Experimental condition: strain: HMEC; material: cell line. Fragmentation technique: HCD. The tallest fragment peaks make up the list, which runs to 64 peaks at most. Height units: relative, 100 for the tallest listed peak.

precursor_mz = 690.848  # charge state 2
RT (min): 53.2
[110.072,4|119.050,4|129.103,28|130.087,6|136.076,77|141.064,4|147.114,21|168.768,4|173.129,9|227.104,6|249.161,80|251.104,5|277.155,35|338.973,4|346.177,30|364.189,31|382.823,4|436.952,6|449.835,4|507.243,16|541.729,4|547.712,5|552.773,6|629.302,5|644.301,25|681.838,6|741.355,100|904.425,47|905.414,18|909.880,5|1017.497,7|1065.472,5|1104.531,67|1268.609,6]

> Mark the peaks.
y1+ +K (147.114), y5+ (507.243), y6+ +H (644.301), y7+ +P (741.355), y8+ +Y (904.425), y9+ +I (1017.497), y10+ +S (1104.531), y10++ (552.773), b2+ +LY (277.155), b3+ +S (364.189), y1-H2O+ (129.103), y1-NH3+ (130.087), b3-H2O+ (346.177), a2+ (249.161), prec-H2O++ (681.838), internal YS (251.104), immonium H (110.072), immonium Y (136.076)

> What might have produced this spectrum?
  LYSIYPHGSTDK	0.99

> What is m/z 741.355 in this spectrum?
Ion: y7+. m/z: 741.355. Corresponds to the last 7 residues (PHGSTDK), charge 1+.

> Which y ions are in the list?
y1, y5, y6, y7, y8, y9 and y10.

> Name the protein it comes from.
Proteasome subunit beta type-7 (PSMB7, Q99436), residues 153 to 164.